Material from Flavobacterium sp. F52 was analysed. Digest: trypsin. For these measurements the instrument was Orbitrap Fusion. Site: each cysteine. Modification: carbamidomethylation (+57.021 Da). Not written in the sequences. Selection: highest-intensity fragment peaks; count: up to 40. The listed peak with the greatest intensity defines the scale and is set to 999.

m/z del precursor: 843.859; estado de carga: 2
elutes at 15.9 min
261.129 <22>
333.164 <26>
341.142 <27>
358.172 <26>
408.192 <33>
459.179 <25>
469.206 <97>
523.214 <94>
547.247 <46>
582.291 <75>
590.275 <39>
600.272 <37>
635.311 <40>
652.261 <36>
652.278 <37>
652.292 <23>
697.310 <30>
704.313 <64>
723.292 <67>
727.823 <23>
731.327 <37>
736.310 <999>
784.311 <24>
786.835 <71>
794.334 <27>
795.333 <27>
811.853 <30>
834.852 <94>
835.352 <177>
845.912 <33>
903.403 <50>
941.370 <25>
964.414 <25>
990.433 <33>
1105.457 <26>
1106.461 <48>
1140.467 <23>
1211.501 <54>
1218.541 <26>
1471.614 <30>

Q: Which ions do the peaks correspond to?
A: 408.192 -> y3+, 459.179 -> b4-NH3+, 523.214 -> y4+, 547.247 -> b5+, 600.272 -> b6-H2O+, 652.261 -> y5+, 704.313 -> y13-CH4SO++, 723.292 -> y6+, 736.310 -> y13++, 786.835 -> y14++, 794.334 -> y7+, 795.333 -> y7+ M+1, 811.853 -> precursor-CH4SO++, 834.852 -> precursor-H2O++, 835.352 -> precursor-NH3++, 941.370 -> y8+, 964.414 -> b9+, 1140.467 -> y10+, 1211.501 -> y11+, 1471.614 -> y13+

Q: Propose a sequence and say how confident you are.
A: NTPYAAQM(ox)AAEDCTK (almost certain)

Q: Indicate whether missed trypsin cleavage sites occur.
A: Zero.

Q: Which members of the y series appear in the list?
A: y3, y4, y5, y6, y7, y8, y10, y11, y13 and y14.

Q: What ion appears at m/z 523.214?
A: Peak at m/z 523.214, assigned y4+: the last 4 residues (DCTK), charge 1+.

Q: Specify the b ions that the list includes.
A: b5 and b9.